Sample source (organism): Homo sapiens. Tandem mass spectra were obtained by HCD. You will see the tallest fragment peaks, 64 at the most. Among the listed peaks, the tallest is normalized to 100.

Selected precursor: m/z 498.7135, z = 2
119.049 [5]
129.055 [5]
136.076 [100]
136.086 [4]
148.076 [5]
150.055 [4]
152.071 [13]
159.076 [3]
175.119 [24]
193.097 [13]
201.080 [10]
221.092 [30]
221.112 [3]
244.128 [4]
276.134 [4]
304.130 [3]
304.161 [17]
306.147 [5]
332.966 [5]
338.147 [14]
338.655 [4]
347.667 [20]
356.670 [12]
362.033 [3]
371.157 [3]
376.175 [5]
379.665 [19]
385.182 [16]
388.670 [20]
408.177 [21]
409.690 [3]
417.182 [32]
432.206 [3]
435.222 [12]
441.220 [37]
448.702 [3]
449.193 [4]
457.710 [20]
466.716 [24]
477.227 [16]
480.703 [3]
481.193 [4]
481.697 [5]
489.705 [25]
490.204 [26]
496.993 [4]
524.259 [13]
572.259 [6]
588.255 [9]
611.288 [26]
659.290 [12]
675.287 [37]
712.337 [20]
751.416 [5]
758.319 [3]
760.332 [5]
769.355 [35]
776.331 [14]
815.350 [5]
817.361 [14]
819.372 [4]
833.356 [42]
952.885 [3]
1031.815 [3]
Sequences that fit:
1) YGTSM[Oxidation]HER (firm)
Modifications: oxidation on M5; Formula: C40H61N13O15S; Calculated mass: 995.4131 Da; Protein: Carnosine N-methyltransferase (CARNMT1, Q8N4J0); Species: Homo sapiens; Measured neutral mass: 995.412 Da
Assignments: 136.076 is imm. Y | 833.356 is y7 | 441.220 is y3 | 675.287 is y5 | 769.355 is y7-CH4SO | 417.182 is y7^2+ | 221.092 is b2 | 490.204 is precursor-NH3^2+ | 611.288 is y5-CH4SO | 489.705 is precursor-H2O^2+ | 175.119 is y1 | 466.716 is precursor-CH4SO^2+ | 408.177 is y7-H2O^2+ | 388.670 is y6^2+ | 712.337 is y6-CH4SO | 379.665 is y6-H2O^2+ | 304.161 is y2 | 385.182 is y7-CH4SO^2+ | 338.147 is y5^2+ | 776.331 is y6 | 524.259 is y4-CH4SO | 193.097 is a2 | 356.670 is y6-CH4SO^2+ | 588.255 is y4 | 815.350 is y7-H2O | 306.147 is y5-CH4SO^2+ | 758.319 is y6-H2O | 304.130 is b3-H2O | 159.076 is int. GT